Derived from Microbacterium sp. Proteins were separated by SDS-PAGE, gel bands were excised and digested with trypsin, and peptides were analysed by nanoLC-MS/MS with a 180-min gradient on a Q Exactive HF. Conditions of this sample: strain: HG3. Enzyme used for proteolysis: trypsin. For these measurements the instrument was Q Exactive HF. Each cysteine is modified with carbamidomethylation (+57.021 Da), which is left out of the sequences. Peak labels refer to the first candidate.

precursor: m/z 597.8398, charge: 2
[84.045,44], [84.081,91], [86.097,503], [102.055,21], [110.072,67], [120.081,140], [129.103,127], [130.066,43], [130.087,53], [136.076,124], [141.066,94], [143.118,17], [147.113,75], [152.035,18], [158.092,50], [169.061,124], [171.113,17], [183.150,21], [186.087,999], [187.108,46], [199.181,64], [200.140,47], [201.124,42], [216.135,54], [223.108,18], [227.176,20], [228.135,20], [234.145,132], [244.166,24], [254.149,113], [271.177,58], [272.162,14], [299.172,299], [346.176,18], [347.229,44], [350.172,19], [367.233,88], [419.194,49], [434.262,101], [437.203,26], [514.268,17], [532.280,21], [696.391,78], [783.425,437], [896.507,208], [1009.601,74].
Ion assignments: 147.113 = y1+, 234.145 = y2+, 347.229 = y3+, 434.262 = y4+, 696.391 = y6+, 783.425 = y7+, 896.507 = y8+, 1009.601 = y9+, 186.087 = b2+, 299.172 = b3+, 129.103 = y1-H2O+, 130.087 = y1-NH3+, 216.135 = y2-H2O+, 169.061 = b2-NH3+, 158.092 = a2+, 271.177 = a3+, 187.108 = int SV, 199.181 = int LL-CO, 200.140 = int NL-CO, 201.124 = int LS, 227.176 = int LL, 228.135 = int NL, 350.172 = int SVY, 437.203 = int SVYS, 84.081 = immonium K-NH3, 86.097 = immonium L/I, 136.076 = immonium Y
Call: ANLLSVYSLSK (0.99)
Elemental formula: C54H91N13O17 | Calculated mass: 1193.6656 Da | Error: -0.5 ppm | Explained intensity: 82% | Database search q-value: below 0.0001 | Precursor neutral mass: 1193.665 Da | Residues whose order the peaks leave open: A1-N2, V6-Y7